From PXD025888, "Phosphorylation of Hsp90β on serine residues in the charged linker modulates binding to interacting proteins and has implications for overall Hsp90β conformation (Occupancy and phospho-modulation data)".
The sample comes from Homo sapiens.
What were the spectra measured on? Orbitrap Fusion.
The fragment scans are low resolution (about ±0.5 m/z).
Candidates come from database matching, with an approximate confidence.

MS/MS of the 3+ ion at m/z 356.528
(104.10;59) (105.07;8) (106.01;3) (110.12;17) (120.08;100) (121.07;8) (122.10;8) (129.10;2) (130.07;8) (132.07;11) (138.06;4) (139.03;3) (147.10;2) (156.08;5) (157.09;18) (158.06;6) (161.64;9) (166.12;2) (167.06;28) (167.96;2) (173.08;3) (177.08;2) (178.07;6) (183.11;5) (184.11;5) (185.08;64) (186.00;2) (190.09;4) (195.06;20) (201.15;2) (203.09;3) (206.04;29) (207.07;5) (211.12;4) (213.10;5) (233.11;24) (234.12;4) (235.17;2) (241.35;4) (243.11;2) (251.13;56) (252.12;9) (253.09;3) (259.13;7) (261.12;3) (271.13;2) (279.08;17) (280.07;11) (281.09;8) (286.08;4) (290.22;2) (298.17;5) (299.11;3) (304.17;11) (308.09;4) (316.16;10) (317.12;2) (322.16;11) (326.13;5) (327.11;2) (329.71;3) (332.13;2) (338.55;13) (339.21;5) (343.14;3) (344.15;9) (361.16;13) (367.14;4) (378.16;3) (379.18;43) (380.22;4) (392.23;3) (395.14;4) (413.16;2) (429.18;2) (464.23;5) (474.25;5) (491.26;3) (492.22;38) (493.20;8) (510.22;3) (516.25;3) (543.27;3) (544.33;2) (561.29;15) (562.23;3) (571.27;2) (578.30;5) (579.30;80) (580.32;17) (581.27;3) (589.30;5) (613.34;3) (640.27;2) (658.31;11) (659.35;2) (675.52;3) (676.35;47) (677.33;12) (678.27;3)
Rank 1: MFLPSLGHR(+10.01) - almost certain, 99%
Modifications: a heavy SILAC label on R9
Formula: C42[13C]6H76N10[15N]4O11S
Calculated mass: 1066.5621 Da
Matched intensity: 64%
Bonds covered: 7 of 8
Source protein: Exosome complex component 10 (EXOSC10, Q01780)
Location: 694-702
Assigned peaks:
m/z 120.08: immonium F
m/z 579.30: y5
m/z 185.08: y1
m/z 104.10: immonium M
m/z 251.13: a2
m/z 676.35: y6
m/z 379.18: y3
m/z 492.22: y4
m/z 167.06: y1-H2O
m/z 580.32: y5 iso1
m/z 110.12: immonium H
m/z 279.08: b2
m/z 561.29: y5-H2O
m/z 338.55: y6^2+
m/z 361.16: y3-H2O
m/z 677.33: y6 iso1
m/z 658.31: y6-H2O
m/z 304.17: y2-H2O
m/z 322.16: y2
m/z 161.64: y2^2+
m/z 493.20: y4 iso1
m/z 380.22: y3 iso1
m/z 392.23: b3
m/z 261.12: b2-H2O